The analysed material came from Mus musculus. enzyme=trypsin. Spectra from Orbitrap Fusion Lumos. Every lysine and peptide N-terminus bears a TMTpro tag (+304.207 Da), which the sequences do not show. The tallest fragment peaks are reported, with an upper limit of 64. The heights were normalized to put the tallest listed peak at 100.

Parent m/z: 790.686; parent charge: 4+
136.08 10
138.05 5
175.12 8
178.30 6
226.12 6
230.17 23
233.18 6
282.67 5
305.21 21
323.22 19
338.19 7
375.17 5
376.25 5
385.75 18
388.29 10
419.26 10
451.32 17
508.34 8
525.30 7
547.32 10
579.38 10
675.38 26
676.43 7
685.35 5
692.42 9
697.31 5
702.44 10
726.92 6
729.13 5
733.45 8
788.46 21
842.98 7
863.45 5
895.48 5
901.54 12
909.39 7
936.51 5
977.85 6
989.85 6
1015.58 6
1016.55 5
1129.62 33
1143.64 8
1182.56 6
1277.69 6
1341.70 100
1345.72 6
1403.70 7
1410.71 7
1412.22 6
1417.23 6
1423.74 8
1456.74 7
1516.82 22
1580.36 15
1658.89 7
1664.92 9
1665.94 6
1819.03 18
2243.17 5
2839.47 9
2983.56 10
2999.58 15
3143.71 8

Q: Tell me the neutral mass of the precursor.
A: Multiplying (m/z − 1.00728) by 4 gives a neutral mass of 3158.715 Da.

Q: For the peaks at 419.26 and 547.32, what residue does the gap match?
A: The match is glutamine (Q): gap 128.06, residue mass 128.06.

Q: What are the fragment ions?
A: {"136.08": "immonium Y", "305.21": "tag ion", "385.75": "y3^2+", "419.26": "b1", "451.32": "y1", "547.32": "b2", "675.38": "b3", "788.46": "b4", "901.54": "b5", "1015.58": "b6", "1129.62": "y6", "1143.64": "b7", "1341.70": "y8", "1580.36": "p^2+", "1819.03": "b10", "2243.17": "b14-18"}

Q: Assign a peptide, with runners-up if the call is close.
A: NQQLINQQKDPDTEEYRK 99%

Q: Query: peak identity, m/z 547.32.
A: Assignment for m/z 547.32: b2, i.e. the first 2 residues (NQ), charge 1+.

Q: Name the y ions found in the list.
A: y1, y3, y6 and y8.

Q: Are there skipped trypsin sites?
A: missed=2; after K9 and R17.

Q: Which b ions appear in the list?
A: b1, b2, b3, b4, b5, b6, b7 and b10.